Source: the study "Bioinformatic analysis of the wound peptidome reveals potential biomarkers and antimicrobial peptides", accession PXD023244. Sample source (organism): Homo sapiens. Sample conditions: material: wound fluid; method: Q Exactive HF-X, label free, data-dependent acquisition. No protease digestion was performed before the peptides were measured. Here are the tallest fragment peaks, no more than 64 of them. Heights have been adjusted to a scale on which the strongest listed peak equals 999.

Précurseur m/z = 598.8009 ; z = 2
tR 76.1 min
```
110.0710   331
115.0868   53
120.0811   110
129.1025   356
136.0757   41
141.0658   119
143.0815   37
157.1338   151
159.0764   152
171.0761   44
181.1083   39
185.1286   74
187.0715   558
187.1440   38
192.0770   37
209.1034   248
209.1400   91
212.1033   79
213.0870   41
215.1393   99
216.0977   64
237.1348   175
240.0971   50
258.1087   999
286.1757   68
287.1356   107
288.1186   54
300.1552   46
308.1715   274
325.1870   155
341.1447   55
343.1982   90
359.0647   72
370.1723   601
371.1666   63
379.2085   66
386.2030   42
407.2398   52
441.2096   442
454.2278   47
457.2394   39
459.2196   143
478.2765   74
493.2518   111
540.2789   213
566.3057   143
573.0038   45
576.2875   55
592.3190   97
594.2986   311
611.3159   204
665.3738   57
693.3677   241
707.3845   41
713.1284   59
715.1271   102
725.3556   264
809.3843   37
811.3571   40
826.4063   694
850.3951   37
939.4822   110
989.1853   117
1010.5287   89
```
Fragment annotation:
m/z 370.1723: y3
m/z 441.2096: y4
m/z 540.2789: y5
m/z 611.3159: y6
m/z 725.3556: y7
m/z 826.4063: y8
m/z 939.4822: y9
m/z 1010.5287: y10
m/z 187.0715: b2
m/z 258.1087: b3
m/z 809.3843: y8-NH3
m/z 240.0971: b3-H2O
m/z 454.2278: b5-H2O
m/z 159.0764: a2
m/z 157.1338: internal-AL-CO
m/z 181.1083: internal-AH-CO
m/z 185.1286: internal-AL
m/z 187.1440: internal-LT-CO
m/z 209.1034: internal-AH
m/z 209.1400: internal-HV-CO
m/z 215.1393: internal-LT
m/z 216.0977: internal-TN
m/z 237.1348: internal-HV
m/z 286.1757: internal-ALT
m/z 287.1356: internal-TNA
m/z 300.1552: internal-DAL
m/z 308.1715: internal-VAH
m/z 379.2085: internal-AVAH
m/z 386.2030: internal-TNAV
m/z 407.2398: internal-VAHV
m/z 110.0710: immonium H
Best candidate: ADALTNAVAHVD
Conf.: 0.99
Modified residues: none
Formula: C50H81N15O19
Calculated monoisotopic mass: 1195.5833 Da
Mass error: +3.3 ppm
Share of listed intensity explained: 67%
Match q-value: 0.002
Protein match: Hemoglobin subunit alpha (HBA1, P69905)
Location: 64-75
Protein's organism: Homo sapiens
Measured neutral mass: 1195.587 Da
Order not fixed by the main ion series: A1-D2, H10-D12